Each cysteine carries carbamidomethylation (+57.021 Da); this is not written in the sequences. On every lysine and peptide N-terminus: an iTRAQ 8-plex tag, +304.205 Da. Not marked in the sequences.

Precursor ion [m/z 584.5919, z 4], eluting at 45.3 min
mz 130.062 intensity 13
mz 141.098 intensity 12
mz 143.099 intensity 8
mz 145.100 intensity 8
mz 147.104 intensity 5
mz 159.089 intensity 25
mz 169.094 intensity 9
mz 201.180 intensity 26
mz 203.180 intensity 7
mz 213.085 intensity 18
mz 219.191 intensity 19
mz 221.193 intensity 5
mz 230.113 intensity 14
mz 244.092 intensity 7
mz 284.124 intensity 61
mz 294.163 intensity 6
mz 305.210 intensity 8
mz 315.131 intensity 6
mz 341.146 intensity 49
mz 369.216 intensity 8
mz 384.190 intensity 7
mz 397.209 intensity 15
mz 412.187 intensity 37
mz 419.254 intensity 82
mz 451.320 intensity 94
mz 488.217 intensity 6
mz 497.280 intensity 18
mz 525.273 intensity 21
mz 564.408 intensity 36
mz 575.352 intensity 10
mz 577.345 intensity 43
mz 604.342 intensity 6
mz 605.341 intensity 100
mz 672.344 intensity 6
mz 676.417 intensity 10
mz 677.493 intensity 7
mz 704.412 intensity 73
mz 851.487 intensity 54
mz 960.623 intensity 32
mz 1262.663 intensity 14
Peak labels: 451.320 is y1 +K; 564.408 is y2 +I; 677.493 is y3 +L; 960.623 is y6 +PAD; 419.254 is b1 +N; 605.341 is b2 +W; 704.412 is b3 +V; 851.487 is b4 +F; 1262.663 is b8; 577.345 is a2; 676.417 is a3; 315.131 is internal DQA; 397.209 is internal LPAD; 412.187 is internal PDQA; 488.217 is internal FPDQ; 525.273 is internal PDQAL
Rank 1: NWVFPDQALPADLIK (99%)
Mods: only the fixed ones; Calculated monoisotopic mass: 2334.3197 Da; Precursor error: +8.0 ppm; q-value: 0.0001; Residues the ladder does not order: P5-A8, P10-D12

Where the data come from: Material from Arachis hypogaea was analysed. Sample details: run type: fraction series; material: shell; extract: high-pH reversed-phase peptide fraction; itraq channels: mixed treatment conditions. The sample was digested using trypsin. The instrument was TripleTOF 5600.